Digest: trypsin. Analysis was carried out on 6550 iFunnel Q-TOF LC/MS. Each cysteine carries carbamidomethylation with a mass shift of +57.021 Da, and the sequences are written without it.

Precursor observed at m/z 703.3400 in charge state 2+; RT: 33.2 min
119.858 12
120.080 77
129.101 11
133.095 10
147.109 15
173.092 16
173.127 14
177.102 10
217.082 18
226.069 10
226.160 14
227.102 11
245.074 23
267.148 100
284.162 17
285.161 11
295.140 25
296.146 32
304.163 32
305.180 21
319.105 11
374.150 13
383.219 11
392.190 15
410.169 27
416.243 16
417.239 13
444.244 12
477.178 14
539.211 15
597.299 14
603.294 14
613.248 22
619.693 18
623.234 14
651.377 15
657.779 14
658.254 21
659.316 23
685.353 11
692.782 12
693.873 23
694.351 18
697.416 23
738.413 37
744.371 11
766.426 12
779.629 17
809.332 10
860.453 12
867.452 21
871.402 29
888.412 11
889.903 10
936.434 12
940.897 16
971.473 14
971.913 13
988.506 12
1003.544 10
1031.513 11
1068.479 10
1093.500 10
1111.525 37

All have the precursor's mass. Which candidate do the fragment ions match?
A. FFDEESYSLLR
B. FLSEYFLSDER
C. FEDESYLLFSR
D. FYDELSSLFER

FFDEESYSLLR, listed as A. For the b and y ions, the match counts are 7 for A, 1 for B, 0 for C and 1 for D.

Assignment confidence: very likely
Fragment ions: 651.377: y5; 738.413: y6; 867.452: y7; 1111.525: y9; 295.140: b2; 410.169: b3; 539.211: b4; 1093.500: y9-H2O; 267.148: a2; 120.080: imm(F)